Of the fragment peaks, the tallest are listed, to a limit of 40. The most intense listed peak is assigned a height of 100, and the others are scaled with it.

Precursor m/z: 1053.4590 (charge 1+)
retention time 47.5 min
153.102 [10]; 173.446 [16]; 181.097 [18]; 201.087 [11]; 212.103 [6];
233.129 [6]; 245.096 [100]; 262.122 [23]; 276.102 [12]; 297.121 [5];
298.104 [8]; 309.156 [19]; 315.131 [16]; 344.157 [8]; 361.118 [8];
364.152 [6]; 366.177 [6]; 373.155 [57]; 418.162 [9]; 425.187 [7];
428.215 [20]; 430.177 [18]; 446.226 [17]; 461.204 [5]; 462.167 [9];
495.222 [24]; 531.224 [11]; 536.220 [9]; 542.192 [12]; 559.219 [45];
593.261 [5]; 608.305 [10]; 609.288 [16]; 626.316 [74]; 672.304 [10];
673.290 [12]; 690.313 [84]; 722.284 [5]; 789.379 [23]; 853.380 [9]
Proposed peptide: AEYPM(ox)QGEL, probability 0.99
Share of listed intensity explained: 57%; Bond coverage: 4 of 8; Source protein: CXXC-type zinc finger protein 5 (CXXC5, Q7LFL8); Location: 241-249; Order not shown by the fragments: A1-E2, Q6-L9
Peak annotations: 201.09 (b2), 297.12 (internal QGE-H2O), 315.13 (internal QGE), 364.15 (b3), 373.16 (internal PM(ox)Q), 428.22 (y4-H2O), 430.18 (internal PM(ox)QG), 446.23 (y4), 461.20 (b4), 462.17 (internal M(ox)QGE), 536.22 (internal YPM(ox)Q), 559.22 (internal PM(ox)QGE), 593.26 (y5), 626.32 (y6-CH4SO), 672.30 (y6-H2O), 673.29 (y6-NH3), 690.31 (y6), 789.38 (y7-CH4SO), 853.38 (y7)

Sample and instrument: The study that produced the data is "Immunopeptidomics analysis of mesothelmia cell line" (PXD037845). Organism(s): Homo sapiens. There was no protease digestion in this experiment. The mass spectrometer used for acquisition was Orbitrap Fusion.